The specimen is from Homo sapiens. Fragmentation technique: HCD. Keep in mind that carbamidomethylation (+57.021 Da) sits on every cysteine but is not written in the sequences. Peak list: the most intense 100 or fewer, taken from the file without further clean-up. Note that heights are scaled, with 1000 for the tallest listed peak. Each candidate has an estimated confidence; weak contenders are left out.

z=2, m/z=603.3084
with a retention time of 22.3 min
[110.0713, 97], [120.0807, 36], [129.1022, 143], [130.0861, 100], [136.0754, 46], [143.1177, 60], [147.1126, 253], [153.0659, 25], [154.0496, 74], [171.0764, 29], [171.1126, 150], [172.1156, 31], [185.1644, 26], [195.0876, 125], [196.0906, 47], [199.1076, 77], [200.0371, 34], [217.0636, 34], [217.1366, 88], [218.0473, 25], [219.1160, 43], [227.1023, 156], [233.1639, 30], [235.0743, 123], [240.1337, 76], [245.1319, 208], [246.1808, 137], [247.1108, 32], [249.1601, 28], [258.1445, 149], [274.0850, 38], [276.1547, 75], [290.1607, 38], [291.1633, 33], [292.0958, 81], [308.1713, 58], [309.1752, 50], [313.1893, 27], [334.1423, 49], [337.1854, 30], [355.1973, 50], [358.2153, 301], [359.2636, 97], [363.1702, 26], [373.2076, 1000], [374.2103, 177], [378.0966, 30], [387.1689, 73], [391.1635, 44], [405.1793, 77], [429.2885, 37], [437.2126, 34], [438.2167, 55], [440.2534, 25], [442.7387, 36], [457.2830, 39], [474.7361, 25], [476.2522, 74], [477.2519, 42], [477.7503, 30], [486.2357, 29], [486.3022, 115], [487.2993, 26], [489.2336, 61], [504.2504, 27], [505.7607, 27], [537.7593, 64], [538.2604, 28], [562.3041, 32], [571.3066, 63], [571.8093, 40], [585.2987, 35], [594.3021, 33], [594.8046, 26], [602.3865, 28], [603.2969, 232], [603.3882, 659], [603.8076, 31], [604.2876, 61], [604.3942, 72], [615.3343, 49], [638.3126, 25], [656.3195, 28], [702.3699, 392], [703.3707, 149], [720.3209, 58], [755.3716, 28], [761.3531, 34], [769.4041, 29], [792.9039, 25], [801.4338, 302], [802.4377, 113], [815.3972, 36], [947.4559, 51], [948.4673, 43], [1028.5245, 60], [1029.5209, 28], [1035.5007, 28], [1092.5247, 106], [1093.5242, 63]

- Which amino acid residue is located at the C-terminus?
  Residue: lysine (K).

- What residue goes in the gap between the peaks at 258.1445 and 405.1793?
  The spacing of 147.0348 matches methionine (M) with oxidation, whose residue mass is 147.0354.

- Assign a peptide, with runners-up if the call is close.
  LGSM(ox)VSEIPEK
ID confidence: 99%

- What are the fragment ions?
  147.1126  y1
276.1547  y2
373.2076  y3
615.3343  y5
308.1713  y5^2
702.3699  y6
801.4338  y7
474.7361  y8^2
1035.5007  y9
1092.5247  y10
171.1126  b2
258.1445  b3
405.1793  b4
504.2504  b5
720.3209  b7
129.1022  y1-18
130.0861  y1-17
355.1973  y3-18
442.7387  y8-64^2
1028.5245  y10-64
537.7593  y10-18^2
240.1337  b3-18
387.1689  b4-18
486.2357  b5-18
656.3195  b7-64
769.4041  b8-64
815.3972  b8-18
143.1177  a2
476.2522  a5
571.3066  parent-64^2
594.3021  parent-18^2
199.1076  PE-28 internal
217.0636  SM(ox)-18 internal
219.1160  M(ox)V-28 internal
227.1023  PE internal
235.0743  SM(ox) internal
247.1108  M(ox)V internal
274.0850  GSM(ox)-18 internal
292.0958  GSM(ox) internal
334.1423  SM(ox)V internal
391.1635  GSM(ox)V internal
172.1156  b2 M+1
374.2103  y3 M+1
477.2519  a5 M+1
538.2604  y10-18^2 M+1
571.8093  parent-64^2 M+1
594.8046  parent-18^2 M+1
703.3707  y6 M+1
802.4377  y7 M+1
1029.5209  y10-64 M+1
1093.5242  y10 M+1

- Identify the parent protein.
  UDP-glucuronosyltransferase 1A7 (UGT1A7, Q9HAW7), residues 304 to 314; number of other genes with the same peptide: 8.